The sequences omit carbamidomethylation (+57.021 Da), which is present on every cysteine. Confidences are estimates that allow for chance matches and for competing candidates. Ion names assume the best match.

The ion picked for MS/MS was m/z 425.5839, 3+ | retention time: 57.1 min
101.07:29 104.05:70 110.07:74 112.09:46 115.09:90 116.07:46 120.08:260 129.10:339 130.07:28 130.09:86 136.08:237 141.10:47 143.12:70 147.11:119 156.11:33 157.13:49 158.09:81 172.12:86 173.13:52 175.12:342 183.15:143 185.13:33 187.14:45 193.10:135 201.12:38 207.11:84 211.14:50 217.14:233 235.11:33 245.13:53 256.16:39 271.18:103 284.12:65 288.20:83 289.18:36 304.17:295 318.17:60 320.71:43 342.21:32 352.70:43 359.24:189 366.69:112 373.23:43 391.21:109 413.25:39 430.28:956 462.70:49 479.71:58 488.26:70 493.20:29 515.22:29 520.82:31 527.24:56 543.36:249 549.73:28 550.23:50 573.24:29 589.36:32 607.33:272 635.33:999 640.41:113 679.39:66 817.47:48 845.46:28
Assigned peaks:
ion	m/z
y1 +R	175.12
y2 +L	288.20
y3 +A	359.24
y4 +A	430.28
y5 +I	543.36
y6 +P	640.41
y6^2	320.71
y9^2 +RPF	520.82
b2 +SF	235.11
b3 +R	391.21
b4 +P	488.26
b5 +F	635.33
b5^2	318.17
b6^2 +P	366.69
b7 +I	845.46
y1-NH3	158.09
y2-NH3	271.18
y3-NH3	342.21
y4-NH3	413.25
a2	207.11
a5	607.33
a7	817.47
internal IA-CO	157.13
internal PI-CO	183.15
internal IA	185.13
internal PI	211.14
internal PF	245.13
internal IAA	256.16
R-NH3 immonium	112.09
F immonium	120.08
Possible sequences: {"SFRPFPIAALR": "confident, 99%"}
Modifications: none
Molecular formula: C61H95N17O13
Theoretical neutral mass: 1273.7295 Da
Mass error: +0.3 ppm
Intensity explained: 63%
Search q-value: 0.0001
Protein's organism: Moorella thermoacetica
Neutral mass: 1273.730 Da

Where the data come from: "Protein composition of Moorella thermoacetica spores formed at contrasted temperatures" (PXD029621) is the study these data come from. Sample from Moorella thermoacetica ATCC 39073. Digested with trypsin. Fragmentation: HCD; instrument: Exactive Plus.